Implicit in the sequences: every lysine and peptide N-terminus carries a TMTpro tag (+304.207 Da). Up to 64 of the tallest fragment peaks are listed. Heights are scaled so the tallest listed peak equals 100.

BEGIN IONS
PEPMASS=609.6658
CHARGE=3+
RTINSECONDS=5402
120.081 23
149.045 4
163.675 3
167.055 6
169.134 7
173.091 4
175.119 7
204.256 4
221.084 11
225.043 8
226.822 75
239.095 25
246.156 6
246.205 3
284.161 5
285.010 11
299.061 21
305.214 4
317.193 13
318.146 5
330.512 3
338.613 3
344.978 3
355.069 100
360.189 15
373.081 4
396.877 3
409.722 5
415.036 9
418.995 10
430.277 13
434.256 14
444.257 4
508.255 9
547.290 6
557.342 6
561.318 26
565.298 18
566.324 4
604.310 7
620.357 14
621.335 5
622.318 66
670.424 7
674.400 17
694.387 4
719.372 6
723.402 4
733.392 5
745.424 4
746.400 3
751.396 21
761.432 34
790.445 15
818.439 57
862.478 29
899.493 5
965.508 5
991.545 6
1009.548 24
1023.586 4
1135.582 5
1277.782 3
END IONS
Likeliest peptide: EMGPVFTSLMLAAR, 0.99
Modified residues: only the fixed ones
Explained intensity: 47%
Backbone bonds with an ion: 13 of 13
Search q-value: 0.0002
Protein's organism: Bdellovibrio bacteriovorus
Measured neutral mass: 1825.976 Da
Interpreted peaks: 622.318 -> b3; 818.439 -> b5; 761.432 -> y7; 862.478 -> y8; 561.318 -> y5; 1009.548 -> y9; 120.081 -> imm(F); 565.298 -> b2; 674.400 -> y6; 790.445 -> a5; 434.256 -> b1; 430.277 -> y4; 317.193 -> y3; 604.310 -> b3-H2O; 175.119 -> y1; 719.372 -> b4; 991.545 -> y9-H2O; 246.156 -> y2; 547.290 -> b2-H2O; 1135.582 -> b8-H2O; 965.508 -> b6; 305.214 -> intact tag

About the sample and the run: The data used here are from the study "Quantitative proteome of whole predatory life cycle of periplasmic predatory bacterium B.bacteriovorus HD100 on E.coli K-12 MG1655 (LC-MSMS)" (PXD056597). Sample: Bdellovibrio bacteriovorus HD100. Experimental condition: strain: HD100 and K-12 MG1655; material: cell pellet; genotype: wild type; medium: Ca/HEPES buffer. Protease used: trypsin. Acquisition was done on Orbitrap Fusion Lumos.